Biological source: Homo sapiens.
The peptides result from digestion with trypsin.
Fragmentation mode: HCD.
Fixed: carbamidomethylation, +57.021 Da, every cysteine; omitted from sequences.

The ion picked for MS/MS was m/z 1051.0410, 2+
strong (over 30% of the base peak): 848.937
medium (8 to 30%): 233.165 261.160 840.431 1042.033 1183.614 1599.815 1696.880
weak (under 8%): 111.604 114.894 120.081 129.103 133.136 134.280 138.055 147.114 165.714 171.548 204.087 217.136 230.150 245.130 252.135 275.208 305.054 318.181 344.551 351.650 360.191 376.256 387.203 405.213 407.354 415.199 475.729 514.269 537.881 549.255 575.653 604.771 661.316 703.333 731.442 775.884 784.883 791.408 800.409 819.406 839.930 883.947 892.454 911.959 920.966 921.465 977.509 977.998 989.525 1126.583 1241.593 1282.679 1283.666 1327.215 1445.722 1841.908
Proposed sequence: FIGSPPGYVGHEEGGQLTKK
Estimated confidence: 0.99
Elemental formula: C95H145N25O29
Theoretical neutral mass: 2100.0640 Da
Precursor mass error: +1.6 ppm
Share of listed intensity explained: 83%
Source protein: Mitochondrial disaggregase (CLPB, Q9H078)
Protein's organism: Homo sapiens
Measured neutral mass: 2100.067 Da
Peaks accounted for: 120.08: immonium F; 129.10: y1-H2O; 147.11: y1; 230.15: int TK; 233.17: a2; 252.14: int PPG; 261.16: b2; 275.21: y2; 318.18: b3; 376.26: y3; 387.20: b4-H2O; 405.21: b4; 415.20: int PPGY; 514.27: int PPGYV; 731.44: y7; 791.41: y15-H2O(2+); 800.41: y15(2+); 819.41: b8; 839.93: y16-H2O(2+); 840.43: y16-NH3(2+); 848.94: y16(2+); 883.95: y17-NH3(2+); 892.45: y17(2+); 911.96: y18-H2O(2+); 920.97: y18(2+); 921.47: y18(2+) M+1; 977.51: y19(2+); 978.00: b19(2+); 989.53: y9; 1042.03: precursor-H2O(2+); 1126.58: y10; 1183.61: y11; 1241.59: b12; 1282.68: y12; 1599.82: y15; 1696.88: y16